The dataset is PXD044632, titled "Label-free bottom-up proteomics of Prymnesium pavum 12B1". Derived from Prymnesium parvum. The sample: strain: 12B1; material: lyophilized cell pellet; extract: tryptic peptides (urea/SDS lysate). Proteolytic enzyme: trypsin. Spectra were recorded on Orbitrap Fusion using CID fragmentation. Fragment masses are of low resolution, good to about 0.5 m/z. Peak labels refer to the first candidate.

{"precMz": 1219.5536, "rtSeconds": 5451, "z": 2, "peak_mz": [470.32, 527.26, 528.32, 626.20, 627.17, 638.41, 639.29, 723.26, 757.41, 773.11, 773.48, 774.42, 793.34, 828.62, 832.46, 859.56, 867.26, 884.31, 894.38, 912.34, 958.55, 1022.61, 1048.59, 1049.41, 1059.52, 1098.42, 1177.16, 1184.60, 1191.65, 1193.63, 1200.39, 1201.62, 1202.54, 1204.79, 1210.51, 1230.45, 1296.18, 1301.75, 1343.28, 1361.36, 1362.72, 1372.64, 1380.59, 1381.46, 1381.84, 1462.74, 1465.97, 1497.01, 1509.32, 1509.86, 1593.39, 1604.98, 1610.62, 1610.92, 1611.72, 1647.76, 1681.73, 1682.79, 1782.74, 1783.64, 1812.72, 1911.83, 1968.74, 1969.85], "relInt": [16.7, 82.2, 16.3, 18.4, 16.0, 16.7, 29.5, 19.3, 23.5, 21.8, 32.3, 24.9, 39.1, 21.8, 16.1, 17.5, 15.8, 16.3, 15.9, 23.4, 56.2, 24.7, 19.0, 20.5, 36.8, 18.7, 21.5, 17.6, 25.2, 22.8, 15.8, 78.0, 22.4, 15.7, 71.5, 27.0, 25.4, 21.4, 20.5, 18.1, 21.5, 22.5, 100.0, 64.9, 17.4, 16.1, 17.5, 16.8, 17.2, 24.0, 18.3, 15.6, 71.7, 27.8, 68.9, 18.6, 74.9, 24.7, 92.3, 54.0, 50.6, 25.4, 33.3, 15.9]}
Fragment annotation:
527.26  y(4)
626.20  y(5) +V
773.48  y(6) +F
958.55  y(8) +GQ
1059.52  y(9) +T
1380.59  y(12) +GTY
1610.62  y(14) +TE
1681.73  y(15) +A
1782.74  y(16) +T
1968.74  y(17) +W
470.32  b(4)
757.41  b(6) +WT
828.62  b(7) +A
1812.72  b(16)
1911.83  b(17) +V
884.31  y(7)-NH3
832.46  y(15)-H2O^2
638.41  b(5)-H2O
639.29  b(5)-NH3
912.34  b(8)-NH3
1462.74  b(13)-H2O
1647.76  b(15)-H2O
1098.42  b(10)-NH3 or y(19)^2
1362.72  b(12)-NH3 or y(12)-H2O
1210.51  p-H2O^2
528.32  y(4) 13C
1381.46  y(12) 13C
1682.79  y(15) 13C
1783.64  y(16) 13C
1969.85  y(17) 13C
Peptide call: QNVQWTATEGTYTGQFVYC[Carbamidomethyl]GK (99%)
Formula: C108H156N28O35S
Calculated monoisotopic mass: 2437.1009 Da
Precursor mass error: -3.4 ppm
Intensity explained: 59%
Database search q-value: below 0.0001
Species: Prymnesium parvum
Residues the ladder does not order: Q1-Q4, T8-E9, G10-Y12, G14-Q15, Y18-K21